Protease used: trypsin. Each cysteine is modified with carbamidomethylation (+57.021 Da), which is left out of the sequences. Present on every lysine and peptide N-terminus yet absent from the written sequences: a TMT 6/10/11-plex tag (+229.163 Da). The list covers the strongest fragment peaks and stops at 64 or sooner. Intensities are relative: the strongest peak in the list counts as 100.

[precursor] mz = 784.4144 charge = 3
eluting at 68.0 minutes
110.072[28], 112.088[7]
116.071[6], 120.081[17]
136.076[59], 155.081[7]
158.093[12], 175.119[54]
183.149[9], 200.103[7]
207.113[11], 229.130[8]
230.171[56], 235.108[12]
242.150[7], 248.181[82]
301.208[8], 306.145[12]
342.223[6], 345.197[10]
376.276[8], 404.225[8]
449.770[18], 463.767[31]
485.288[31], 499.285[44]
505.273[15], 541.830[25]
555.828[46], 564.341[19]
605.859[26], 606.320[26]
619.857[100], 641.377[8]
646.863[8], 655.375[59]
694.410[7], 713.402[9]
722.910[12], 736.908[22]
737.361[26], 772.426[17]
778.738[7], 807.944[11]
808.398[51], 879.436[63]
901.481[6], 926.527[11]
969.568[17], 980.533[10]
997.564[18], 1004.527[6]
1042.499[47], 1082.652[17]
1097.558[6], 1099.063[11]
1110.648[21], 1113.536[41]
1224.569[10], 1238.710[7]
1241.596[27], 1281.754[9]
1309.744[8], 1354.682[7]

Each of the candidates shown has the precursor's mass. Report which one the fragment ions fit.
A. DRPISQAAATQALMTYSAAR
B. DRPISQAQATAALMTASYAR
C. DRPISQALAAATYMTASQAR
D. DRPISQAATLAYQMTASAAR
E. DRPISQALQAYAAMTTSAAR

Option E. Ion types: b and y; matched: 8 for A, 7 for B, 10 for C, 8 for D and 25 for E.

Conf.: firm, 99%
Ion assignments: 112.088 = immonium R-NH3 | 136.076 = immonium Y | 158.093 = y1-NH3 | 175.119 = y1 | 200.103 = QA internal | 207.113 = AY-CO internal | 229.130 = y2-NH3 | 230.171 = whole tag | 235.108 = AY internal | 242.150 = b2-H2O++ | 306.145 = AYA internal | 345.197 = b1 | 404.225 = y4 | 463.767 = b6++ | 499.285 = b7++ | 505.273 = y5 | 555.828 = b8++ | 606.320 = y6 | 619.857 = b9++ | 646.863 = b10-NH3++ | 655.375 = b10++ | 694.410 = b4-NH3 | 736.908 = b11++ | 737.361 = y7 | 772.426 = b12++ | 778.738 = precursor-NH3+++ | 807.944 = b13++ | 808.398 = y8 | 879.436 = y9 | 926.527 = b6 | 969.568 = a7 | 980.533 = b7-NH3 | 997.564 = b7 | 1042.499 = y10 | 1082.652 = a8 | 1110.648 = b8 | 1113.536 = y11 | 1224.569 = y12-NH3 | 1238.710 = b9 | 1241.596 = y12 | 1281.754 = a10 | 1309.744 = b10 | 1354.682 = y13